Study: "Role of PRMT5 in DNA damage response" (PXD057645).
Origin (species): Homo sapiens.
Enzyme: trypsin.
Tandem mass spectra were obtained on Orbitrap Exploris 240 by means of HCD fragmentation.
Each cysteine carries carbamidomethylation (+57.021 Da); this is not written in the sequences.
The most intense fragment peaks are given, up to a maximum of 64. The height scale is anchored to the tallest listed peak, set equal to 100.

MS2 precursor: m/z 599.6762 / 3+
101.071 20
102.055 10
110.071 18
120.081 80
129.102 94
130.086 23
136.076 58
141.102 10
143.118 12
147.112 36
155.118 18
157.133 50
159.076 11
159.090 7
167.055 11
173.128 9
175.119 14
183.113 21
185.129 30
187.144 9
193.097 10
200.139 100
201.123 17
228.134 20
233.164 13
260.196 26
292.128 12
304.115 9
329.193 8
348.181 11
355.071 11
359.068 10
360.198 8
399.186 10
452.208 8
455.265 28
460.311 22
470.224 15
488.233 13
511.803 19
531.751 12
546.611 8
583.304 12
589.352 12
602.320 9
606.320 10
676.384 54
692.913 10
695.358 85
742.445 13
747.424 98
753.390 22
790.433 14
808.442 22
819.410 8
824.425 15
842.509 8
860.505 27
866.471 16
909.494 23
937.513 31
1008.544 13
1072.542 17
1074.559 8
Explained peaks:
147.11,y1
260.20,y2
187.14,y3(2+)
460.31,y4
589.35,y5
676.38,y6
747.42,y7
860.51,y8
185.13,b2
937.51,b8
129.10,y1-H2O
130.09,y1-NH3
157.13,a2
304.12,int. SES
102.06,Imm-E
120.08,Imm-F
136.08,Imm-Y
Top hit: LAKKYDAFLASESLIK
Est. probability: 0.99
Calculated mass: 1796.0084 Da
Precursor mass error: -0.9 ppm
Matched intensity: 46%
Backbone bonds with an ion: 9 of 15
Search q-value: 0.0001
Organism: Homo sapiens